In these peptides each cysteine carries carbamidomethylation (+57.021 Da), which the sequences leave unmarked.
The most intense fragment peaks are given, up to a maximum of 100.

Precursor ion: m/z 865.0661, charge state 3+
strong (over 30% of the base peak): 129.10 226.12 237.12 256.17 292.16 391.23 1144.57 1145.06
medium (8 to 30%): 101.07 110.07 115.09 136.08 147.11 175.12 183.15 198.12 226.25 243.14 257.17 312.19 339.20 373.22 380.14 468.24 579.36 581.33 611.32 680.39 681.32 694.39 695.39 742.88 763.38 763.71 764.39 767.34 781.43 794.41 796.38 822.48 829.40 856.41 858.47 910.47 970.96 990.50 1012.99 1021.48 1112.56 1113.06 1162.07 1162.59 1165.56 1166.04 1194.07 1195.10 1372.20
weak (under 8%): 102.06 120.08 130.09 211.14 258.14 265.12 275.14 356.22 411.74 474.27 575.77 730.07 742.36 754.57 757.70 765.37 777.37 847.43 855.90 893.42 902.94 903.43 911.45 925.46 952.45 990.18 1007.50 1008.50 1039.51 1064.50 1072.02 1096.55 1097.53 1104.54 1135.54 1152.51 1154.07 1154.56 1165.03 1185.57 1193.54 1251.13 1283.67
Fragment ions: 175.12 is y1 | 579.36 is y4 | 694.39 is y5 | 822.48 is y6 | 411.74 is y6^2+ | 970.96 is y15^2+ | 1021.48 is y16^2+ | 1072.02 is y17^2+ | 1165.03 is y19^2+ | 265.12 is b2 | 380.14 is b3 | 893.42 is y14-H2O^2+ | 237.12 is a2 | 102.06 is imm E | 110.07 is imm H | 120.08 is imm F | 136.08 is imm Y
Rank 1: TYDATTHFETTCDDIKDIYKR
Posterior probability: 0.99
Calculated mass: 2592.1802 Da
Matched intensity: 15%
Backbone bonds with an ion: 9 of 20
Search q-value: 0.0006
Observed mass: 2592.176 Da
Residues whose order the peaks leave open: T1-Y2, H7-I15, I18-K20

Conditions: Proteolysis was carried out with trypsin. Spectra from Orbitrap Exploris 480.